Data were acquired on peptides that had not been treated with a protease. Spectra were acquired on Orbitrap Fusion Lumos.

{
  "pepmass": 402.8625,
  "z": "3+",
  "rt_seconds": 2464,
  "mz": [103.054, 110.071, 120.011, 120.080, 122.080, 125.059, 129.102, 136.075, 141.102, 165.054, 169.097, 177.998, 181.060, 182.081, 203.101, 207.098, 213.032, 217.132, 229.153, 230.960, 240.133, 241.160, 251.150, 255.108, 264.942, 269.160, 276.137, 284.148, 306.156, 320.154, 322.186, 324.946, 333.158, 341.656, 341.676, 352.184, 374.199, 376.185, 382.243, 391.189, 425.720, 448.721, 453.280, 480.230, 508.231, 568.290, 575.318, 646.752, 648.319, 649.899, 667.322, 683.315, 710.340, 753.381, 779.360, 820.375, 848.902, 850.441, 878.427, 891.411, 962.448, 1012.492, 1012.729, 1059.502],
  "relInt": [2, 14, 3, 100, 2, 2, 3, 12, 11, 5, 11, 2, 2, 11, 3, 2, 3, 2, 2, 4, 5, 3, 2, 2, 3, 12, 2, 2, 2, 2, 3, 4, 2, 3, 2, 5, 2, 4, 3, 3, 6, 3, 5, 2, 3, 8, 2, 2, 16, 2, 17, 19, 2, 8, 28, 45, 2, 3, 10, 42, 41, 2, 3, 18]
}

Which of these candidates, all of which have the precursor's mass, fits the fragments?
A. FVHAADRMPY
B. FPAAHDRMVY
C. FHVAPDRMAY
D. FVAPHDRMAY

FPAAHDRMVY, candidate B. Count of matched b and y ions: 2 for A, 7 for B, 3 for C and 3 for D.

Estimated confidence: confident
Annotated peaks: y(1) 182.081; y(4) 568.290; y(5) 683.315; y(6) 820.375; y(7) 891.411; y(8) 962.448; y(9) 1059.502; y(4)-17^2 276.137; y(5)-18^2 333.158; a(2) 217.132; PA-28 internal 141.102; PA internal 169.097; PAA internal 240.133; AHDR internal 480.230; PAAHDR internal 648.319; Imm-H 110.071; Imm-F 120.080; Imm-Y 136.075